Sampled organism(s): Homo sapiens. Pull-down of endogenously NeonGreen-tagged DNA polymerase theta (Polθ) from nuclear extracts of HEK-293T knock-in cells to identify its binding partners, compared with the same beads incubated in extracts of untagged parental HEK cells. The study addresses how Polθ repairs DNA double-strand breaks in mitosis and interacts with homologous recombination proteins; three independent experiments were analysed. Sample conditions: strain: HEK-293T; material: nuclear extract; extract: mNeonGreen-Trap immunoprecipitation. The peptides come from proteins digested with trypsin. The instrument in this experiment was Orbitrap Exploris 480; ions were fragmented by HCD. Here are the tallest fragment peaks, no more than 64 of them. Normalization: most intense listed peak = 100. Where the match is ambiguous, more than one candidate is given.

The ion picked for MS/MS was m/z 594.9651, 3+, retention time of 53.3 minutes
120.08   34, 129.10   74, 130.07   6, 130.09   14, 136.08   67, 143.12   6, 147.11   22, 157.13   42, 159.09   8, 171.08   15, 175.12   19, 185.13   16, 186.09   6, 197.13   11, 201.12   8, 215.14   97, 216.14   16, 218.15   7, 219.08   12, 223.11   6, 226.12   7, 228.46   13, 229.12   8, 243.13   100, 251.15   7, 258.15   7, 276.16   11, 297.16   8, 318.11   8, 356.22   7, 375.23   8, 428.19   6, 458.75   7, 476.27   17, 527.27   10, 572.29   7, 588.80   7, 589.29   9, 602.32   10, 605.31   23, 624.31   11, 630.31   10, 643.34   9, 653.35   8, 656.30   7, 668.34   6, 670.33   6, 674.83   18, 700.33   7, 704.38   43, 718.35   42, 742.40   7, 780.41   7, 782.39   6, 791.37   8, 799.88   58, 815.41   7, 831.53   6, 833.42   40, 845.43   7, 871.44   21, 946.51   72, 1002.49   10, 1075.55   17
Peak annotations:
  175.12 y1 +R
  458.75 y8^2
  588.80 y10^2 +ME
  624.31 y11^2 +A
  674.83 y12^2 +T
  718.35 y13^2 +S
  799.88 y14^2 +Y
  185.13 b2 +AL
  791.37 y14-17^2
  157.13 a2
  589.29 precursor-17^3
  136.08 imm Y
Ranked matches:
1. ALYSTAMESIQGEARR: 90%
Chemical formula: C74H123N23O26S; Explained intensity: 25%; Bonds covered: 7 of 15; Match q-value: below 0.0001; Observed mass: 1781.873 Da
Probable co-eluting peptide: LELEVETVEK, charge 2, m/z 594.82; its peaks: y1 147.11, b2 243.13, y2 276.16, b3 356.22, y3 375.23, y4 476.27, y5 605.31, y6 704.38, y7 833.42, y8 946.51, y9 1075.55